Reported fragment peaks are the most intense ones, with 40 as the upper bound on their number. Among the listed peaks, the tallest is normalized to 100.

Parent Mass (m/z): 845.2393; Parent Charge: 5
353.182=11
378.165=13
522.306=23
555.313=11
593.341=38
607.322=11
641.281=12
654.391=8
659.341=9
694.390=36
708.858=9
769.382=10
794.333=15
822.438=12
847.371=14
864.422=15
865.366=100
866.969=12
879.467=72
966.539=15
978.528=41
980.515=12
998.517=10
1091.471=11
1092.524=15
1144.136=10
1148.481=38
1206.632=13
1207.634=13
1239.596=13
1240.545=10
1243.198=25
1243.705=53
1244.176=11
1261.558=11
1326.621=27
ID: SHPDEVEAPEGITFEVPTATAIVVNGINKEVVGQTAAYIR
Conf.: 0.90
Next best: none
Modified residues: none | Chemical formula: C187H297N49O62 | Calculated monoisotopic mass: 4221.1594 Da | Error: +0.2 ppm | Explained intensity: 75% | Bonds covered: 15 of 39 | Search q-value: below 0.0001 | Protein match: Large ribosomal subunit protein uL6 (rplF, Q8DS28) | Location: 110-149 | Species: Streptococcus mutans | Neutral mass: 4221.160 Da | Order taken from the database: S1-E7, P9-E10, T13-V16, P17-T18, A19-V24, N25-K29, E30-V31, A37-R40
Assigned peaks: 378.165 (TFE internal), 522.306 (y4), 555.313 (PTATAI internal), 593.341 (y5), 641.281 (PDEVEA internal), 694.390 (y6), 794.333 (b7), 822.438 (y7), 847.371 (b8-H2O), 865.366 (b8), 866.969 (y16(2+)), 879.467 (y8), 978.528 (y9), 1091.471 (b10), 1144.136 (y22(2+)), 1148.481 (b11), 1206.632 (y11), 1207.634 (y11 13C), 1243.198 (y24(2+)), 1243.705 (y24(2+) 13C), 1261.558 (b12)

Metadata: The sample was prepared from Streptococcus mutans serotype C. The sample was digested using trypsin. Spectra from Q Exactive HF.